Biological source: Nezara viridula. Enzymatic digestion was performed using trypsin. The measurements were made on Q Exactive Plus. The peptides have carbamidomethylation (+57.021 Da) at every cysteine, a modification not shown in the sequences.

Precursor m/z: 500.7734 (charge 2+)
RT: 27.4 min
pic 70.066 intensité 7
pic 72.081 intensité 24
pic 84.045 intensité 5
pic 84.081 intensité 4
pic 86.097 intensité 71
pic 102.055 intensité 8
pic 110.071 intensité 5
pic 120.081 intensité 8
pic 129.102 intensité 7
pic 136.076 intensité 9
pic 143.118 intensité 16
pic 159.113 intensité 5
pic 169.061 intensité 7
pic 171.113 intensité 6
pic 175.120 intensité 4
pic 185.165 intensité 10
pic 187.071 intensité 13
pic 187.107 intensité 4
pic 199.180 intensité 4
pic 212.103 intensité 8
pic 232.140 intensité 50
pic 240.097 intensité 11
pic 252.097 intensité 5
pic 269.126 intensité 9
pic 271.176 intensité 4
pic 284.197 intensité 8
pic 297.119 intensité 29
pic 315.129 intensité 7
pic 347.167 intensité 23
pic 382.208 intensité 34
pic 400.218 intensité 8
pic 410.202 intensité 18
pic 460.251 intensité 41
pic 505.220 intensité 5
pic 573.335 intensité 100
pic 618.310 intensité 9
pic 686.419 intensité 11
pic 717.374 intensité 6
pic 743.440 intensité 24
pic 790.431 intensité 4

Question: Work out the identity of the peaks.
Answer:
  573.335 y5
  86.097 imm(L/I)
  232.140 y2
  460.251 y4
  297.119 b4-H2O
  743.440 y7
  347.167 y3
  410.202 b5-H2O
  143.118 int. GI-CO
  187.071 b2
  240.097 b3-H2O
  686.419 y6
  284.197 int. GIL
  102.055 a1
  169.061 b2-H2O
  315.129 b4
  171.113 int. GI
  84.045 imm(E-H2O)
  175.120 y1

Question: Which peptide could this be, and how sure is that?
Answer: EGAGILLDGR, firm

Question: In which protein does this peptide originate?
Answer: Probable methylmalonate-semialdehyde/malonate-semialdehyde dehydrogenase [acylating], mitochondrial (NEZAVI_LOCUS867, A0A9P0H1Z5), residues 367 to 376.

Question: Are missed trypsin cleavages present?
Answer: The peptide contains none.